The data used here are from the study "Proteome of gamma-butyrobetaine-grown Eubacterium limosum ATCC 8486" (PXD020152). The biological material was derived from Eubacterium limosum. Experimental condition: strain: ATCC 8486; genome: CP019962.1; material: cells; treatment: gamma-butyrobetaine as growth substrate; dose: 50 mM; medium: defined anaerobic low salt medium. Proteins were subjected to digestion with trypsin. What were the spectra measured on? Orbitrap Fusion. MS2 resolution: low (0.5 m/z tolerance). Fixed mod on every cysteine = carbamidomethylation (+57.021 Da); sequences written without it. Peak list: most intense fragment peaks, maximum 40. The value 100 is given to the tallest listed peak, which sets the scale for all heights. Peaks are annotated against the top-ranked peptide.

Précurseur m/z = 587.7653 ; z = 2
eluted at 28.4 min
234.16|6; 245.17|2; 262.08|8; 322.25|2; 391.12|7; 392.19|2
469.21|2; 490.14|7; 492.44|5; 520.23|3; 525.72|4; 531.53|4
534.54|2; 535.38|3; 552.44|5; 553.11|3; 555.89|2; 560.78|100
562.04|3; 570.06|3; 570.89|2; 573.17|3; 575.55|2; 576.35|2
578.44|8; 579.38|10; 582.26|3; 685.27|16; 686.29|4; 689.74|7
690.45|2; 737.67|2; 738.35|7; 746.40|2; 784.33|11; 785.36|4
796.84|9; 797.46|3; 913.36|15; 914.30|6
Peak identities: {"y2": 322.25, "y3": 469.21, "y5": 685.27, "y6": 784.33, "y7": 913.36, "b2": 262.08, "b3": 391.12, "b4": 490.14, "b5-H2O": 573.17, "a2": 234.16, "precursor-H2O 2+": 578.44, "b3 M+1": 392.19, "y5 M+1": 686.29, "y6 M+1": 785.36, "y7 M+1": 914.30}
Match: NFEVTDM(+15.99)FR - 99%
PTMs: oxidation on M7 | Elemental formula: C51H75N13O17S | Calculated mass: 1173.5125 Da | Intensity explained: 35% | Residues whose order the peaks leave open: N1-F2, T5-D6, F8-R9